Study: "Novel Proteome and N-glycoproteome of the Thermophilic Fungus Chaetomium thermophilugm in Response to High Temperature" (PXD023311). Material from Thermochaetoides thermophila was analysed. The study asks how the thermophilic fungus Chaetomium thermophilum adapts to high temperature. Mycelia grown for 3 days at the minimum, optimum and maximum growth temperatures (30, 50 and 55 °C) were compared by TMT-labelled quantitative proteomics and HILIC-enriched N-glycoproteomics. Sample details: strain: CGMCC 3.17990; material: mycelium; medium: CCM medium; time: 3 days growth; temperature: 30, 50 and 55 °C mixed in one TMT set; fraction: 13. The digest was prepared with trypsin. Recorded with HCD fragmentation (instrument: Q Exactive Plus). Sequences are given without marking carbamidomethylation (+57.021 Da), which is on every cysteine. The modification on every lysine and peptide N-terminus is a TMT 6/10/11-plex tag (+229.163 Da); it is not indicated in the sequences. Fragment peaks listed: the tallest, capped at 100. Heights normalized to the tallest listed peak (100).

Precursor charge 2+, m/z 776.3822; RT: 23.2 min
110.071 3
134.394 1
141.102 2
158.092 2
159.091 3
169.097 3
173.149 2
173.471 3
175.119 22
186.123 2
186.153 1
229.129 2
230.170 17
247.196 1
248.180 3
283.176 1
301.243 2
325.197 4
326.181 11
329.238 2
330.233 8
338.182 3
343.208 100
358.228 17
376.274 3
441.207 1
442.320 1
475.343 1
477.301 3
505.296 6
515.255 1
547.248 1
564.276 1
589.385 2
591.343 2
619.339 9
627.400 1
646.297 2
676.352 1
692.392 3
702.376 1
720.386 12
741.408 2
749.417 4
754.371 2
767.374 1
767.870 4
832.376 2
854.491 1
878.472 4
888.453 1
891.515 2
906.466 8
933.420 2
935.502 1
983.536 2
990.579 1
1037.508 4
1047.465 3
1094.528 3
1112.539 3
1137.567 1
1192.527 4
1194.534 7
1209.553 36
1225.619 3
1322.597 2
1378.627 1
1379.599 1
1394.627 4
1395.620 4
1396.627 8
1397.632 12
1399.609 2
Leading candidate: QFNTWMGDPAR (very strong, 99%)
Theoretical neutral mass: 1550.7503 Da | Share of listed intensity explained: 77% | Backbone bonds with an ion: 9 of 10 | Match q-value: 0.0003 | Neutral mass: 1550.750 Da | Stretches of unproven order: P9-A10
Fragment matches: {"y1": 175.119, "y3": 343.208, "y5": 515.255, "y6": 646.297, "y7": 832.376, "y8": 933.420, "y9": 1047.465, "y10": 1194.534, "b1": 358.228, "b2": 505.296, "b3": 619.339, "b4": 720.386, "b5": 906.466, "b6": 1037.508, "b7": 1094.528, "b8": 1209.553, "y1-NH3": 158.092, "y2-NH3": 229.129, "y3-H2O": 325.197, "y3-NH3": 326.181, "y4-NH3": 441.207, "b4-H2O": 702.376, "b5-H2O": 888.453, "b8-NH3": 1192.527, "a1": 330.233, "a2": 477.301, "a3": 591.343, "a4": 692.392, "a5": 878.472, "parent-H2O++": 767.374, "parent-NH3++": 767.870, "internal PA-CO": 141.102, "internal PA": 169.097, "immonium W": 159.091, "intact tag": 230.170}